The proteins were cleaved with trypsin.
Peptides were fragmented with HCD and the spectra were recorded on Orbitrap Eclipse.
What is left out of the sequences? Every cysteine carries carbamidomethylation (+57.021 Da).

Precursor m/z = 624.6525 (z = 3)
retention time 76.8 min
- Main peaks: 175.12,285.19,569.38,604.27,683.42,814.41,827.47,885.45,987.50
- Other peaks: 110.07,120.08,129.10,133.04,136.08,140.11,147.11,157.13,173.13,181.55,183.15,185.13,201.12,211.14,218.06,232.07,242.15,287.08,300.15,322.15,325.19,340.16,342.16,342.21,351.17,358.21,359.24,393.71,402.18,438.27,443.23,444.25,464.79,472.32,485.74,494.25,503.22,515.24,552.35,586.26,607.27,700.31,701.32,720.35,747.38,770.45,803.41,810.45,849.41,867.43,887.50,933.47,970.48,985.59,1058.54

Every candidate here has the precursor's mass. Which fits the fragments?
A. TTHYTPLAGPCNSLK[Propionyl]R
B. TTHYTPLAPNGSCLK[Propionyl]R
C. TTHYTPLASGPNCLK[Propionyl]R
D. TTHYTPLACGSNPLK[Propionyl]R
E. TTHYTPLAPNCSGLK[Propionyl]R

It's D: TTHYTPLACGSNPLK[Propionyl]R.

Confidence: 90%
Fragment matches:
110.07,Imm-H
133.04,Imm-C(cam)
136.08,Imm-Y
157.13,internal LA-CO
175.12,y1
183.15,internal PL-CO
185.13,internal LA
211.14,internal PL
218.06,internal CG
232.07,internal AC
285.19,y4^2
322.15,b3-H2O
325.19,internal NPL
340.16,b3
342.16,b6-H2O^2
342.21,y5^2
351.17,b6^2
359.24,y2
402.18,internal THY
443.23,b8^2
472.32,y3
485.74,y8-NH3^2
494.25,y8^2
503.22,b4
552.35,y4-NH3
569.38,y4
586.26,b5-H2O
604.27,b5
683.42,y5
701.32,b6
770.45,y6
810.45,y7-NH3
814.41,b7
827.47,y7
849.41,b15^2
867.43,b8-H2O
885.45,b8
970.48,y8-NH3
987.50,y8
1058.54,y9